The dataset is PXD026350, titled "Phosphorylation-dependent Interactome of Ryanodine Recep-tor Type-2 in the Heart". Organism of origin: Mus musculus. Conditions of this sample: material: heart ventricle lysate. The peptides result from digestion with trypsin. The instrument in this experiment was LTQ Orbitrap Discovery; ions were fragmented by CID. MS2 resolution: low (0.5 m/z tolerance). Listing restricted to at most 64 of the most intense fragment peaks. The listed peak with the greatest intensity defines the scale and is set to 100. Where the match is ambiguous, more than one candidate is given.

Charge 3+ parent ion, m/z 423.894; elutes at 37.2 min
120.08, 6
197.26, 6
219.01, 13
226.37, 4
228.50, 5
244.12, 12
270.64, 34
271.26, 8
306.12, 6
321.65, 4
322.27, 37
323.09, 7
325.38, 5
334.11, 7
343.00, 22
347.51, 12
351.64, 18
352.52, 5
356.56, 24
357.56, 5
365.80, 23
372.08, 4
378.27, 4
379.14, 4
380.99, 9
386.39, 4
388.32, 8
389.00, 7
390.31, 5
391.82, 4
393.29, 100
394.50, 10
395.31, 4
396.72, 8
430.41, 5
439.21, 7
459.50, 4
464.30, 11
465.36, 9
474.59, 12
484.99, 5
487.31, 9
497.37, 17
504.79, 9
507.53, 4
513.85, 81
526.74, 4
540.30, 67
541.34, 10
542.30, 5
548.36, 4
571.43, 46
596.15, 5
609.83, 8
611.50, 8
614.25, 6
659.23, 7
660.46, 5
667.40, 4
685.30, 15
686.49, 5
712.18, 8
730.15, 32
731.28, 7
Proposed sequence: (+57.02)-ADVKSTAFAFR 80%
Precursor neutral mass: 1268.660 Da
Assignments:
- 393.29: y3
- 513.85: y9++
- 540.30: y4
- 571.43: y10++
- 322.27: y2
- 270.64: y4++ or b5-H2O++
- 730.15: b7
- 356.56: y6++ or b7-H2O++
- 365.80: b7++
- 343.00: b3 or y9+++
- 474.59: b9++
- 244.12: b2
- 464.30: y8++
- 541.34: y4 M+1
- 504.79: y9-H2O++
- 611.50: y5
- 439.21: b8++
- 731.28: b7 M+1
- 659.23: b6
- 120.08: imm. F
- 548.36: b10++